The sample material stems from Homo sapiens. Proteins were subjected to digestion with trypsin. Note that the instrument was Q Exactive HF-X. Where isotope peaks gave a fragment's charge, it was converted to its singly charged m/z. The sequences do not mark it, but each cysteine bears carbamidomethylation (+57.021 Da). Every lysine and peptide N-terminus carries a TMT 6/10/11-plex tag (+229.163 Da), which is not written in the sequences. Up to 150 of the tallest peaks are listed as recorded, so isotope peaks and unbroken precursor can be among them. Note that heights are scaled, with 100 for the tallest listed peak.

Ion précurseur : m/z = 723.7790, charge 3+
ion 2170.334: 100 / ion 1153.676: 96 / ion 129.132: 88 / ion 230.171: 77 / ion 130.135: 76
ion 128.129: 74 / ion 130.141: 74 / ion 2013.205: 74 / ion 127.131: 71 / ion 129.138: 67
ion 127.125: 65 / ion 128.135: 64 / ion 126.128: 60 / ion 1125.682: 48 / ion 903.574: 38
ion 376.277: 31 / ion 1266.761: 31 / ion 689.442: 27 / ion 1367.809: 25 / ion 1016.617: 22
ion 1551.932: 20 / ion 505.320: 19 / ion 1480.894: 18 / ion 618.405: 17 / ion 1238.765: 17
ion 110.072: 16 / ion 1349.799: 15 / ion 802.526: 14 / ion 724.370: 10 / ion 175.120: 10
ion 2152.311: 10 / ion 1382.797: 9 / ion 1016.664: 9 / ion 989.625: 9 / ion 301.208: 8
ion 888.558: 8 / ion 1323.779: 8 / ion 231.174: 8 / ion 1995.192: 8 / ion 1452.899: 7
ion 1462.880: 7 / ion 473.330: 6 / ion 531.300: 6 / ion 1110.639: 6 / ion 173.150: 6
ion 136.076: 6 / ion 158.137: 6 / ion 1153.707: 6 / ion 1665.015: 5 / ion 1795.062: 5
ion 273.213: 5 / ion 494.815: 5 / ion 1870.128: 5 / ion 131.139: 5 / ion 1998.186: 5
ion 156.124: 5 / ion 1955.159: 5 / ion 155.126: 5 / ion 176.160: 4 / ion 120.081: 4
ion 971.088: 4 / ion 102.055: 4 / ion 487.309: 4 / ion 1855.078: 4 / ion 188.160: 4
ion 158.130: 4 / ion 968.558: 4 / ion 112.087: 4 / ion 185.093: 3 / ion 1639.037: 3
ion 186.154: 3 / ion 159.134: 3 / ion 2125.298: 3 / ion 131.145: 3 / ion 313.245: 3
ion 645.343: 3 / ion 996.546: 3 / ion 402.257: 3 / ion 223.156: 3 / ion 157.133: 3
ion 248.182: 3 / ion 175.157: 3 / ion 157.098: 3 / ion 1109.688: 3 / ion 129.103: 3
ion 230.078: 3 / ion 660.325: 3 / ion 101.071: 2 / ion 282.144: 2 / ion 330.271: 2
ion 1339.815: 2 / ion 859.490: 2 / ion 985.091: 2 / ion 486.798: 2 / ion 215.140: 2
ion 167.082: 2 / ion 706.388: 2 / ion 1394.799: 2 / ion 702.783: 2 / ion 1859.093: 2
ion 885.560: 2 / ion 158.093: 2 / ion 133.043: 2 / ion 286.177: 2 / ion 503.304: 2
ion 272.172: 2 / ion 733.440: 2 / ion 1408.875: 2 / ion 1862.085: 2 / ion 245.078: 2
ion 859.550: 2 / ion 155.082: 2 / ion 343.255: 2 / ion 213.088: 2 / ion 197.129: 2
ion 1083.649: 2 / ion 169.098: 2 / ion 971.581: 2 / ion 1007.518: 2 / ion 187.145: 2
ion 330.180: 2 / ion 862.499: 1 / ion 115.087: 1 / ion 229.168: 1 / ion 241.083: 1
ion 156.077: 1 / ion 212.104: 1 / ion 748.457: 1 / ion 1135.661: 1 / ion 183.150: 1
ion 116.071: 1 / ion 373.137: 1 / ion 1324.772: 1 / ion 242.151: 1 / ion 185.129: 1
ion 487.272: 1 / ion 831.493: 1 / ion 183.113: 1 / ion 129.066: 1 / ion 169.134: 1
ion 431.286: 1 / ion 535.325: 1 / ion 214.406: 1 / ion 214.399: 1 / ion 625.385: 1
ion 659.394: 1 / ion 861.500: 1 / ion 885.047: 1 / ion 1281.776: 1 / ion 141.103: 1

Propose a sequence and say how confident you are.
ATEKQHITLALEK [0.99]

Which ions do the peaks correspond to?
{"101.071": "Q immonium", "102.055": "E immonium", "110.072": "H immonium", "126.128": "reporter", "127.125": "reporter", "127.131": "reporter", "128.129": "reporter", "128.135": "reporter", "129.132": "reporter", "129.138": "reporter", "130.135": "reporter", "130.141": "reporter", "131.139": "reporter", "131.145": "reporter", "157.133": "int LA-CO", "185.129": "int LA", "187.145": "int IT-CO", "197.129": "int IT-H2O", "215.140": "int IT", "230.171": "intact tag", "231.174": "intact tag isotope", "273.213": "a(1)", "286.177": "int TLA", "301.208": "b(1)", "376.277": "y(1)", "402.257": "b(2)", "487.309": "y(2)-H2O", "503.304": "a(3)", "505.320": "y(2)", "531.300": "b(3)", "618.405": "y(3)", "689.442": "y(4)", "802.526": "y(5)", "885.560": "y(6)-H2O", "888.558": "b(4)", "903.574": "y(6)", "1016.617": "b(5)", "1016.664": "y(7)", "1125.682": "a(6)", "1135.661": "b(6)-H2O", "1153.676": "b(6)", "1238.765": "a(7)", "1266.761": "b(7)", "1281.776": "y(9)", "1339.815": "a(8)", "1349.799": "b(8)-H2O", "1367.809": "b(8)", "1452.899": "a(9)", "1462.880": "b(9)-H2O", "1480.894": "b(9)", "1551.932": "b(10)", "1639.037": "y(10)", "1665.015": "b(11)"}

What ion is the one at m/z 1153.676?
The ion at m/z 1153.676 is b(6), corresponding to the first 6 residues (ATEKQH), charge 1+.

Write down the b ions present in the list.
b1, b2, b3, b4, b5, b6, b7, b8, b9, b10 and b11.

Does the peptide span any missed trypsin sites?
The missed-cleavage count is 1, with no cut after K4.